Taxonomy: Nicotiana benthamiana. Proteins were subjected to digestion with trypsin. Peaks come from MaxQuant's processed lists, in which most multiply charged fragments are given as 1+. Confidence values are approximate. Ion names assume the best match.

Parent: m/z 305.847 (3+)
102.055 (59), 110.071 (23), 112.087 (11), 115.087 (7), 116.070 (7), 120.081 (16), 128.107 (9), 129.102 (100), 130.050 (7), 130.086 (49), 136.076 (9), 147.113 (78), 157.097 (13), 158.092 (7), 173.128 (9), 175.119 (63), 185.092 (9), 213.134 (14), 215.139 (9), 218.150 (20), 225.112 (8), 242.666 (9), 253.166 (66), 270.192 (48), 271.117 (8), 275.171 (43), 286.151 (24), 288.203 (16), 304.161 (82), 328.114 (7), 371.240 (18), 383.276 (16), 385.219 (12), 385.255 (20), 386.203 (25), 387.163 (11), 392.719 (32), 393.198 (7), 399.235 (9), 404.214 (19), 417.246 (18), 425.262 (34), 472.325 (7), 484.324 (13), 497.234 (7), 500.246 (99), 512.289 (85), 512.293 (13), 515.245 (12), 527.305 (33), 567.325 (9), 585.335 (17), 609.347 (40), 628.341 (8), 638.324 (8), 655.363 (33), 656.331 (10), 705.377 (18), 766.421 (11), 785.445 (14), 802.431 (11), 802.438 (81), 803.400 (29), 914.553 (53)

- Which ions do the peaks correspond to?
  147.113 (y1 +K); 218.150 (y2 +A); 275.171 (y3 +G); 404.214 (y4 +E); 802.438 (y7 +RLE); 270.192 (b2 +IR); 383.276 (b3 +L); 129.102 (y1-18); 130.086 (y1-17); 386.203 (y4-18); 515.245 (y5-18); 392.719 (y7-18^2+); 253.166 (b2-17); 399.235 (int(RLE)); 102.055 (immonium E); 112.087 (immonium R-17)

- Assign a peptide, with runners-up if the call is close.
  IRLEEGAK, 99%

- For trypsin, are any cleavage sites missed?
  1 missed: after R2.

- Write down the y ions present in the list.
  y1, y2, y3, y4 and y7.